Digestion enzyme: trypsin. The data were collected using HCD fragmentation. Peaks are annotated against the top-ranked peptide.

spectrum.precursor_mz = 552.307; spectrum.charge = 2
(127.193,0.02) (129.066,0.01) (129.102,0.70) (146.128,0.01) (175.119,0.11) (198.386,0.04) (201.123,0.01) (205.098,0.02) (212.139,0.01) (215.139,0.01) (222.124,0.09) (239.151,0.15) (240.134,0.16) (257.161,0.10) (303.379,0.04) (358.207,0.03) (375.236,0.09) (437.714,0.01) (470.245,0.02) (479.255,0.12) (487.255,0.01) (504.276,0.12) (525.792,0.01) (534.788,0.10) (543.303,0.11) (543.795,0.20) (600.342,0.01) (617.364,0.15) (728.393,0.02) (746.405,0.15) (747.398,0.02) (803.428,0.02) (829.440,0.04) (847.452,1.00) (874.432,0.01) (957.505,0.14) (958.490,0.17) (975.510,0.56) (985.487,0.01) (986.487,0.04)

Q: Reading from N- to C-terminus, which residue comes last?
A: Residue: arginine (R).

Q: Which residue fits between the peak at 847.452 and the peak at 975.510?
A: gap=128.058; residue=glutamine (Q); residue mass=128.059

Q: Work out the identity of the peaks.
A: 175.119 -> y1; 375.236 -> y3; 504.276 -> y4; 617.364 -> y5; 746.405 -> y6; 847.452 -> y7; 975.510 -> y8; 257.161 -> b2; 358.207 -> b3; 487.255 -> b4; 600.342 -> b5; 728.393 -> y6-H2O; 829.440 -> y7-H2O; 957.505 -> y8-H2O; 958.490 -> y8-NH3; 479.255 -> y8-H2O++; 239.151 -> b2-H2O; 240.134 -> b2-NH3; 543.303 -> prec-H2O++; 543.795 -> prec-NH3++; 201.123 -> int TV

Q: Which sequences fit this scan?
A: {"KQTEIETVR": 0.99}

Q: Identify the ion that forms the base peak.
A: The peak at m/z 847.452 is assigned to y7, which represents the last 7 residues (TEIETVR), charge 1+.

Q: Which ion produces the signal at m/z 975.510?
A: m/z 975.510 is due to y8, that is, the last 8 residues (QTEIETVR), charge 1+.